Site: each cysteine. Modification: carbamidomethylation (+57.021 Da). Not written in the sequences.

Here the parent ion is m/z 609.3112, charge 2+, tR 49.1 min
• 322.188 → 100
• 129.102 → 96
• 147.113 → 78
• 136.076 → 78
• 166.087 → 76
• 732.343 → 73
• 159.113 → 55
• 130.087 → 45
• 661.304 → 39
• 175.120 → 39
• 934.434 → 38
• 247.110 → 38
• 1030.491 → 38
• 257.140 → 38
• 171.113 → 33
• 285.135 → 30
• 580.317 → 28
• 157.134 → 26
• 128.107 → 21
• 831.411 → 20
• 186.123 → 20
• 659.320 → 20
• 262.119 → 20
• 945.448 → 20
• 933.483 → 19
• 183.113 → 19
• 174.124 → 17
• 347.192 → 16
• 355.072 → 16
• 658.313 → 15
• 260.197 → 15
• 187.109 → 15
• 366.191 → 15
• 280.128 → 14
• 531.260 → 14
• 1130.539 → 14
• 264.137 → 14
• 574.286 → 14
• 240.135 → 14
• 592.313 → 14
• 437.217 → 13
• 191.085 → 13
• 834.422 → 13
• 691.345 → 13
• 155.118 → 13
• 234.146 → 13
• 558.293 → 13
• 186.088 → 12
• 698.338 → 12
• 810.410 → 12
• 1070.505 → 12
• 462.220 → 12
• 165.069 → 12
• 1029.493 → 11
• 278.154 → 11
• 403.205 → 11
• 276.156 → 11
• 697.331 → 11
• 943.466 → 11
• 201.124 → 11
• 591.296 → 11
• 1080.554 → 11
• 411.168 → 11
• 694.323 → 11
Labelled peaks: y1 at 147.113 | y2 at 276.156 | y3 at 347.192 | y4 at 462.220 | y8 at 834.422 | y9 at 933.483 | y10 at 1080.554 | b2 at 285.135 | y1-H2O at 129.102 | y1-NH3 at 130.087 | b3-H2O at 366.191 | a2 at 257.140
Best hit: HFVALSTN[Deamidated]AEK (confidence 0.98)
Mods: deamidation on N8 | Chemical formula: C54H84N14O18 | Calculated monoisotopic mass: 1216.6088 Da | Intensity explained: 24% | Bond coverage: 7 of 10 | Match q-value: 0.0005 | From protein: Glucose-6-phosphate isomerase (778462, Q2F5I6) | Organism: Bombyx mori

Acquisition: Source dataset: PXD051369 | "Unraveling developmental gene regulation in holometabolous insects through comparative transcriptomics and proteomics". The sample was sourced from Bombyx mori. Cleaved with trypsin. Spectra were acquired by HCD fragmentation; the instrument was Orbitrap Exploris 480.